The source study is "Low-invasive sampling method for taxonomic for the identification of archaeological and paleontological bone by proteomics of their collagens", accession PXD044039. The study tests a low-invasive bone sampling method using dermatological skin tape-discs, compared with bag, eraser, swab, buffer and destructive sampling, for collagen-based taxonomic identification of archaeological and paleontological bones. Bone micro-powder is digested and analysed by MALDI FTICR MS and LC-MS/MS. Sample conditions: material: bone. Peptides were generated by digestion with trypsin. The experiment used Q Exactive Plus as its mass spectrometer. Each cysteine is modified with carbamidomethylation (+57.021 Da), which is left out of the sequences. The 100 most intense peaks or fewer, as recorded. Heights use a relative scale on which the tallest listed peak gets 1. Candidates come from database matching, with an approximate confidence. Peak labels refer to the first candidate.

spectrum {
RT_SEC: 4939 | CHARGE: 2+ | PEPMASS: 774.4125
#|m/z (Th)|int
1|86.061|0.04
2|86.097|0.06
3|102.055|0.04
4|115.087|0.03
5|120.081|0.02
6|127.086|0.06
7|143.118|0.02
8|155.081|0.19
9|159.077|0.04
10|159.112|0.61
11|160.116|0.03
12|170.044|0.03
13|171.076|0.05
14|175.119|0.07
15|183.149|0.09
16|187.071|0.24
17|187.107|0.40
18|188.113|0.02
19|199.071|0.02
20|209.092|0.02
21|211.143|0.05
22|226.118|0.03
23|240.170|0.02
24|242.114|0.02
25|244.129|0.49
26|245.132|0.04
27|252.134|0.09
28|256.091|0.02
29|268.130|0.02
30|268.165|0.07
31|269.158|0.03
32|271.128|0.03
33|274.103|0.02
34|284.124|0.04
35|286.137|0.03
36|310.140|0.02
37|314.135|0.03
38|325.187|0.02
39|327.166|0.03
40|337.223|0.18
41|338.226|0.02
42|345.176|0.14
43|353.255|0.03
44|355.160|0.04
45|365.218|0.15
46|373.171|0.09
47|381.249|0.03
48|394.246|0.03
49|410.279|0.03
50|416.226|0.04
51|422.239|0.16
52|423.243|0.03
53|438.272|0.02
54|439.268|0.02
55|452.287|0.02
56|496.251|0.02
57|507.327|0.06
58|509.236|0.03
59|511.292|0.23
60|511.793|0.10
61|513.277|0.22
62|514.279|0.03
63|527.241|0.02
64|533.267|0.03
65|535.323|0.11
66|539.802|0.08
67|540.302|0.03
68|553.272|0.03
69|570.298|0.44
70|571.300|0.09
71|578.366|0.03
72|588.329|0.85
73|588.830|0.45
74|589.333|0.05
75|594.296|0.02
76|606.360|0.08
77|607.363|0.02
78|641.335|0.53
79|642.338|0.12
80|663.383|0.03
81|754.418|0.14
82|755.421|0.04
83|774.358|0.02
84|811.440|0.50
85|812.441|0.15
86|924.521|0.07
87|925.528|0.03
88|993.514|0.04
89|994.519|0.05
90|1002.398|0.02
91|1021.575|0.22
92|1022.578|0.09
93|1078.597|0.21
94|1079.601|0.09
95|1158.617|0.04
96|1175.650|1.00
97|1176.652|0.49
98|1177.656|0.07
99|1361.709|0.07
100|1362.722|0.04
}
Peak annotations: 175.119 = y1 +R | 641.335 = y7 | 754.418 = y8 +I | 811.440 = y9 +G | 924.521 = y10 +L | 1021.575 = y11 +P | 511.292 = y11++ | 1078.597 = y12 +G | 539.802 = y12++ | 1175.650 = y13 +P | 588.329 = y13++ | 1361.709 = y15 +GE | 187.107 = b2 +SV | 244.129 = b3 +G | 373.171 = b4 +E | 527.241 = b6 +PG | 994.519 = b11 | 1158.617 = y13-NH3 | 226.118 = b3-H2O | 355.160 = b4-H2O | 509.236 = b6-H2O | 159.112 = a2 | 345.176 = a4 | 127.086 = int. PG-CO | 155.081 = int. PG | 159.077 = int. GE-CO | 183.149 = int. PL-CO | 187.071 = int. GE | 211.143 = int. PL | 242.114 = int. SGP | 252.134 = int. PGP | 268.130 = int. VGE-H2O | 268.165 = int. GPL | 284.124 = int. GEP | 286.137 = int. VGE | 325.187 = int. GPLG | 365.218 = int. PGPL | 381.249 = int. PLGI | 422.239 = int. PGPLG | 535.323 = int. PGPLGI | 86.097 = Imm-L/I | 102.055 = Imm-E | 160.116 = a2 isotope | 188.113 = b2 isotope | 245.132 = b3 isotope | 423.243 = int. PGPLG isotope | 511.793 = y11++ isotope | 540.302 = y12++ isotope | 588.830 = y13++ isotope | 589.333 = y13++ 2nd isotope | 642.338 = y7 isotope | 755.421 = y8 isotope | 812.441 = y9 isotope | 925.528 = y10 isotope | 1022.578 = y11 isotope | 1079.601 = y12 isotope | 1176.652 = y13 isotope | 1177.656 = y13 2nd isotope | 1362.722 = y15 isotope
Peptide: SVGEPGPLGISGPPGAR (secure)
Formula: C67H110N20O22 | Calculated monoisotopic mass: 1546.8104 Da | Precursor mass error: +0.1 ppm | Explained intensity: 82% | Neutral mass: 1546.810 Da | Specificity: one end was not made by the enzyme | Residues the ladder does not order: S1-V2, G12-A16